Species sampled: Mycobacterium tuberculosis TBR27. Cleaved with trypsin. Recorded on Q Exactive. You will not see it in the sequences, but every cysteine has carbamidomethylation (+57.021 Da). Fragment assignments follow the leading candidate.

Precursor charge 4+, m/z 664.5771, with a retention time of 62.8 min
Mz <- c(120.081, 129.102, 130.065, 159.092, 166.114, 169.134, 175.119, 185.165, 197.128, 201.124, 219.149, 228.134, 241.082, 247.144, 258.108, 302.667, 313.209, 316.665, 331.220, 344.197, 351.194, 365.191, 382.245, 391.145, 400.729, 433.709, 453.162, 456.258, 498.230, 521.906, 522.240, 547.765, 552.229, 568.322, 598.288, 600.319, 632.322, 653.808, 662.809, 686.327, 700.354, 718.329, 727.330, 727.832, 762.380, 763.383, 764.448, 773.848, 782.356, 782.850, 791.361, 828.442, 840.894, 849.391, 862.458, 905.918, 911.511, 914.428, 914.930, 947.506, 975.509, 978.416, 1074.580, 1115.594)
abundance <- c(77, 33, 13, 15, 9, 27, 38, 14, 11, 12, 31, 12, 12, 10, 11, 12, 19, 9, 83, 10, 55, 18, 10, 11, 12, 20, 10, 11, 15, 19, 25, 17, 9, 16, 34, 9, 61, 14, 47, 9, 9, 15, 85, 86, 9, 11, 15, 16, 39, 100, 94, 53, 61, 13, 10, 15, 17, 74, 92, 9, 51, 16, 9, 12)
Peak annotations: immonium F = 120.081, immonium W = 159.092, y2^2 = 166.114, int PV-CO = 169.134, y1 = 175.119, int PV = 197.128, int TV = 201.124, int VF-CO = 219.149, int VQ = 228.134, int VF = 247.144, int QE = 258.108, y2-H2O = 313.209, b5^2 = 316.665, y2 = 331.220, int PVF = 344.197, b6^2 = 365.191, b4-CH4SO = 382.245, int GM(+15.99)W = 391.145, y6^2 = 433.709, y7^2 = 498.230, y8^2 = 547.765, b5-CH4SO = 568.322, y9^2 = 598.288, b5 = 632.322, y10-H2O^2 = 653.808, y10^2 = 662.809, y5-NH3 = 686.327, y11-H2O^2 = 718.329, y11^2 = 727.330, y11^2+i = 727.832, b7-CH4SO = 764.448, y12-H2O^2 = 782.356, y12-NH3^2 = 782.850, y12^2 = 791.361, b7 = 828.442, y13^2 = 840.894, y6-NH3 = 849.391, y14-NH3^2 = 905.918, b8-CH4SO = 911.511, y14^2 = 914.428, y14^2+i = 914.930, a8 = 947.506, b8 = 975.509, b9 = 1074.580
Likeliest peptide: KLGM(+15.99)WPVFVQEETVEYEQDRR
How sure: 98%
Modified residues: oxidation on M4
Chemical formula: C118H179N31O37S
Calculated monoisotopic mass: 2654.2799 Da
Precursor error: -0.2 ppm
Explained intensity: 82%
Bond coverage: 13 of 20
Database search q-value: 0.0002